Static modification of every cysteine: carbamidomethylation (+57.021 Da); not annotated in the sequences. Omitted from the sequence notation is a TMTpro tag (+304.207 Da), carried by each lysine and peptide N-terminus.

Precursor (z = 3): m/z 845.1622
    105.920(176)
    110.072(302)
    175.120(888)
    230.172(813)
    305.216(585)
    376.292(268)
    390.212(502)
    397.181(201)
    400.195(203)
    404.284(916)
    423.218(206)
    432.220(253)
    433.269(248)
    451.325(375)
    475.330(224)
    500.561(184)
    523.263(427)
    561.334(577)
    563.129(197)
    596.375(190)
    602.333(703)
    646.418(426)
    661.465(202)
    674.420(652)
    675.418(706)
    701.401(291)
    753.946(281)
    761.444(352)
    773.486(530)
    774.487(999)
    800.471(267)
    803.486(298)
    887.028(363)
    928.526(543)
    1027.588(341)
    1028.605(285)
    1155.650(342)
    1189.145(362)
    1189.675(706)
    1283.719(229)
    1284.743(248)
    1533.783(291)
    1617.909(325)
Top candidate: VLEDGKQQVQVVGLQER
Confidence in the match: 99%
Modifications: only the fixed ones
Molecular formula: C98[13C]14H191N27[15N]4O34
Matched intensity: 42%
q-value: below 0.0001
Protein: Kinesin-like protein KIF2A (Kif2a, P28740)
Position in protein: 385-401
Protein's organism: Mus musculus
Order taken from the database: L2-E3, G5-K6, G13-L14, Q15-E16
Peak annotations: y1 at 175.120, y3 at 432.220, y5 at 602.333, y6 at 701.401, y7 at 800.471, y8 at 928.526, y9 at 1027.588, y10 at 1155.650, y11 at 1283.719, y13 2+ at 887.028, b1 at 404.284, b3 at 646.418, b4 at 761.444, b8 2+ at 753.946, b9 2+ at 803.486, a1 at 376.292, cleaved tag at 305.216

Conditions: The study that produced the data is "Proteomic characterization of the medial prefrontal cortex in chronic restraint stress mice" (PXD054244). Origin (species): Mus musculus. Experimental condition: material: medial prefrontal cortex. Cleavage enzyme: trypsin. Measurements were performed with Orbitrap Fusion Lumos as the instrument.